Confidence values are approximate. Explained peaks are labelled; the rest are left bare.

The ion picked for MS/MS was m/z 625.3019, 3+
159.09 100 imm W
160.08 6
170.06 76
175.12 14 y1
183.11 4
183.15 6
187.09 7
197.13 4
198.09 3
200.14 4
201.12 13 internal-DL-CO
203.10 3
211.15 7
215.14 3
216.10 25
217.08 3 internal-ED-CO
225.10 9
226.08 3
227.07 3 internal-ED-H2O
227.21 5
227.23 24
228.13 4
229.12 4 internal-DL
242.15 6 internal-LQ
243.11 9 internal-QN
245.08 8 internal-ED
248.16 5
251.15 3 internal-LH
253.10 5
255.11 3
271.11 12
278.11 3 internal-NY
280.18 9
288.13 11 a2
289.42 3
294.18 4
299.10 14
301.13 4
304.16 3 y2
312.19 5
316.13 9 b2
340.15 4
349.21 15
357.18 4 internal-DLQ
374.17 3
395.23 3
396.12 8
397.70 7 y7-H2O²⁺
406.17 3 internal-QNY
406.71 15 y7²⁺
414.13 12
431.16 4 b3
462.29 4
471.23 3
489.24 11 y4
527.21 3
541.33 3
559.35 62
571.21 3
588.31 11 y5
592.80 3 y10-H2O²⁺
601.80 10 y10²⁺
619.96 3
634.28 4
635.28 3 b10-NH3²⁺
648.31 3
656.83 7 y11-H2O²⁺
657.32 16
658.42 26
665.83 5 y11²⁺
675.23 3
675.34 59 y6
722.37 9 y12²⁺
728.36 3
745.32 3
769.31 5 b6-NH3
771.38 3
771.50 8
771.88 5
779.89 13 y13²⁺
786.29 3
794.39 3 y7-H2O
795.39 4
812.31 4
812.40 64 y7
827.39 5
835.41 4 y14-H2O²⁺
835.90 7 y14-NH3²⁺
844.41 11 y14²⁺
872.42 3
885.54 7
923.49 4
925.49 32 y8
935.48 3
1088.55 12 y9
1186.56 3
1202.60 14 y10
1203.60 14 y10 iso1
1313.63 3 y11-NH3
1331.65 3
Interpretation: WEDLQNYLHSVNAER - confident, 99%
Molecular formula: C82H120N24O27 | Bond coverage: 13 of 14 | Organism: Danio rerio | Order taken from the database: N12-A13

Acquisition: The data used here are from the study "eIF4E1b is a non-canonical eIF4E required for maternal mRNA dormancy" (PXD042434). Source species: Danio rerio. Proteolysis: trypsin. Acquired with HCD fragmentation.